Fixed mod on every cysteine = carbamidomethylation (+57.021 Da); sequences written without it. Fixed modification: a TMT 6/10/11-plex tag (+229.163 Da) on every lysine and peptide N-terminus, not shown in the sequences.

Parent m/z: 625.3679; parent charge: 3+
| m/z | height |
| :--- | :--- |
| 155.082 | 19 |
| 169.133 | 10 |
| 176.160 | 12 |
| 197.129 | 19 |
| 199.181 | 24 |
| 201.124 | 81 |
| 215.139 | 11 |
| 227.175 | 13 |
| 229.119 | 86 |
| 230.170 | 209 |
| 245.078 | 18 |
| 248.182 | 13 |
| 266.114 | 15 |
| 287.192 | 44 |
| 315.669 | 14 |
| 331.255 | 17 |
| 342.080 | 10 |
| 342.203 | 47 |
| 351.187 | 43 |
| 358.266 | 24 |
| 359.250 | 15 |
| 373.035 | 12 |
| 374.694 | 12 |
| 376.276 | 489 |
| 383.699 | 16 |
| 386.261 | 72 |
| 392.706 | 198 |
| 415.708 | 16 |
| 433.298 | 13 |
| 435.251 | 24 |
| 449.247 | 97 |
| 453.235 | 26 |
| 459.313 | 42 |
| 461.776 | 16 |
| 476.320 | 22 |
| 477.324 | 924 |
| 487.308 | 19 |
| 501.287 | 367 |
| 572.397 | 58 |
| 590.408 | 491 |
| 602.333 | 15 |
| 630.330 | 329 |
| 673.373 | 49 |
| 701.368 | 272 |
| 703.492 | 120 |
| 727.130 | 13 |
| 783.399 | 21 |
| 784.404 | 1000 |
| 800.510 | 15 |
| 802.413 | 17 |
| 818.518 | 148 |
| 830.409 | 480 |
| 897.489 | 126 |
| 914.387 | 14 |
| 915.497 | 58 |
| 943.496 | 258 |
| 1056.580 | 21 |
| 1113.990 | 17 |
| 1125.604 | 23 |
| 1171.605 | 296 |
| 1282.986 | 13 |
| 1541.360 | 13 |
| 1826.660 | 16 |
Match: GVDEAT(fo)IIDILTK
Est. probability: 0.80
Observed mass: 1873.082 Da
Peak assignments:
internal-LT-18	197.129
internal-II-28	199.181
internal-ID-28	201.124
internal-LT	215.139
internal-II	227.175
internal-ID	229.119
cleaved tag	230.170
internal-DE	245.078
b1	287.192
internal-IID	342.203
a2	358.266
y1-17	359.250
y1	376.276
b2	386.261
y2-18	459.313
y2	477.324
b3	501.287
y3-18	572.397
y3	590.408
a4	602.333
b4	630.330
a5	673.373
b5	701.368
y4	703.492
y5-18	800.510
a6	802.413
y5	818.518
b6	830.409
a7	915.497
b7	943.496
b8	1056.580
b9	1171.605

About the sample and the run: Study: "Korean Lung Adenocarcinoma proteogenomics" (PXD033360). Sample from Homo sapiens. Sample details: material: lung tissue; clinical group: never-smoker lung adenocarcinoma without EGFR or ALK alteration; extract: tryptic peptides, high-pH reversed-phase fraction, global proteome; fraction: 21. Digestion protease: trypsin. MS2 spectra: HCD, acquired on Q Exactive.